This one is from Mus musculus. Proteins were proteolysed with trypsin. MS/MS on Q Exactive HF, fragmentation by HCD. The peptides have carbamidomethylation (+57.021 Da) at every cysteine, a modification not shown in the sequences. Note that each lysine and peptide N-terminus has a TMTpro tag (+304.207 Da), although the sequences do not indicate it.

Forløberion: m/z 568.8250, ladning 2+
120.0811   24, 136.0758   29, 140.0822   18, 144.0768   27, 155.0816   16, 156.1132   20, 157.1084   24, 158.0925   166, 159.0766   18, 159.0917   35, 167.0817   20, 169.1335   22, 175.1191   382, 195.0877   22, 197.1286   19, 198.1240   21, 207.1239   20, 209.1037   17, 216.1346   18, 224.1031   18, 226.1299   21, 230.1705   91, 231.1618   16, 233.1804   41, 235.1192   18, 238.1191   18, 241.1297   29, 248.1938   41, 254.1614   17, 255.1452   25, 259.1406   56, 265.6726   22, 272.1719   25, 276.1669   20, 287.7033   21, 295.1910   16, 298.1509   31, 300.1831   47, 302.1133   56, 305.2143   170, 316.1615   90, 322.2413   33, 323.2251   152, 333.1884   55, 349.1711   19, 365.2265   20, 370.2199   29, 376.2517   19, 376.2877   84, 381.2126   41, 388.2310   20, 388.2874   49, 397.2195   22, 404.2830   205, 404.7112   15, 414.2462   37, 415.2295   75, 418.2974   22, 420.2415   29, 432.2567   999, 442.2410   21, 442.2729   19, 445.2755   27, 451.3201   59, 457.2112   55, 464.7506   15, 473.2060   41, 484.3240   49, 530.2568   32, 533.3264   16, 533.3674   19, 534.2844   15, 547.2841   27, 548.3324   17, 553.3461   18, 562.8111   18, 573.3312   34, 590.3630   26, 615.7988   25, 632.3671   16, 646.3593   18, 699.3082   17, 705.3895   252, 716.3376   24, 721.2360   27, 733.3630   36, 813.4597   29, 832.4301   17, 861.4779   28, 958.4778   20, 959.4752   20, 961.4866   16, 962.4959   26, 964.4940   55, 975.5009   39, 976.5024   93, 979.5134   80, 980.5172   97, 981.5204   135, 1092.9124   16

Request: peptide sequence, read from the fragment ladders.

The precursor is at m/z 568.8250, its charge is 2+, and its neutral mass is 1135.635 Da.

Here is the y series, read from the C-terminus and starting from water plus a proton (19.018):
y1 175.1191: +156.1013 = R
y2 276.1669: +101.0478 = T
y3 333.1884: +57.0215 = G
y4 432.2567: +99.0683 = V
y5 547.2841: +115.0274 = D
y6 733.3630: +186.0789 = W
Last y ion to MH+: 403.28 = V with the terminal +304.21

From the N-terminus, the b series, with one proton (1.007) as its origin:
b1 404.2830: +403.2757 = V with the terminal +304.21
b2 590.3630: +186.0800 = W
b3 705.3895: +115.0265 = D
b(n) 861.4779: +156.0884 = a gap (could be R, or G + V, in either order)
Whole peptide (MH+, less water) minus the last b ion: 257.15 = a gap (could be R + T, in either order)

The peptide comes out as VWDVGTR, calculated mass 1135.631 Da.

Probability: 99%
Peaks accounted for: 157.1084 [y1-H2O], 158.0925 [y1-NH3], 159.0766 [int. GT], 159.0917 [W immonium], 175.1191 [y1], 259.1406 [y2-NH3], 276.1669 [y2], 302.1133 [int. WD], 305.2143 [tag ion], 316.1615 [y3-NH3], 333.1884 [y3], 376.2877 [a1], 404.2830 [b1], 414.2462 [y4-H2O], 415.2295 [y4-NH3], 432.2567 [y4], 530.2568 [y5-NH3], 547.2841 [y5], 590.3630 [b2], 705.3895 [b3], 716.3376 [y6-NH3], 733.3630 [y6], 861.4779 [b5]